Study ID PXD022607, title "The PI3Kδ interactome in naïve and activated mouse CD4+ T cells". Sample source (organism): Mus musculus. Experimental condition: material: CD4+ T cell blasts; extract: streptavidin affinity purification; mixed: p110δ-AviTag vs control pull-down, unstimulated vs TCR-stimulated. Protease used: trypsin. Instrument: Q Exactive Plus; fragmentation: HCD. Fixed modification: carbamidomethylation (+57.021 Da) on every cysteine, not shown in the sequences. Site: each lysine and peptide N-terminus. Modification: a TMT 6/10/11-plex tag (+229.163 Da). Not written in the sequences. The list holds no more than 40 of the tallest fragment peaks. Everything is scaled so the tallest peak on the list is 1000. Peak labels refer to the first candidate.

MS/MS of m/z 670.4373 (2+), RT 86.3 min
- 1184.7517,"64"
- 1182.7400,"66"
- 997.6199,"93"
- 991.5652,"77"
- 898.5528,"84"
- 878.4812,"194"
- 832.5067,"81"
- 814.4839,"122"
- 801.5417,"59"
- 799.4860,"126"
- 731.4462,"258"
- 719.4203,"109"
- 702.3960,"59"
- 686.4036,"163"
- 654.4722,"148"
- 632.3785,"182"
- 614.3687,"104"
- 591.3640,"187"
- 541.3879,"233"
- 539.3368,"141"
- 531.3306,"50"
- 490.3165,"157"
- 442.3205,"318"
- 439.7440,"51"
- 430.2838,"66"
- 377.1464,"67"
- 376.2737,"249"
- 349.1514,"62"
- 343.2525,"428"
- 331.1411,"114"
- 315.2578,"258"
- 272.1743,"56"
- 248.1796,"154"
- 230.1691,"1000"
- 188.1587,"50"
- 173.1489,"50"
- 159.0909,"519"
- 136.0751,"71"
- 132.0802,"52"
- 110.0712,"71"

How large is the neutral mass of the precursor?
By the relation M = (m/z − 1.00728) × 2, M is 1338.860 Da.

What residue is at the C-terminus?
K, lysine.

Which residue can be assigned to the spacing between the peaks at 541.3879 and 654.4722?
Observed difference: 113.0843. Matching residue: leucine or isoleucine (L/I). Residue mass: 113.0841.

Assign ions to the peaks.
376.27 (y1), 539.34 (y2), 686.40 (y3), 799.49 (y4), 898.55 (y5), 997.62 (y6), 343.25 (b1), 442.32 (b2), 541.39 (b3), 654.47 (b4), 801.54 (b5), 315.26 (a1), 136.08 (immonium Y), 230.17 (tag ion)

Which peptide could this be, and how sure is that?
1. IVVLFYK, 0.99

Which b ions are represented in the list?
b1, b2, b3, b4 and b5.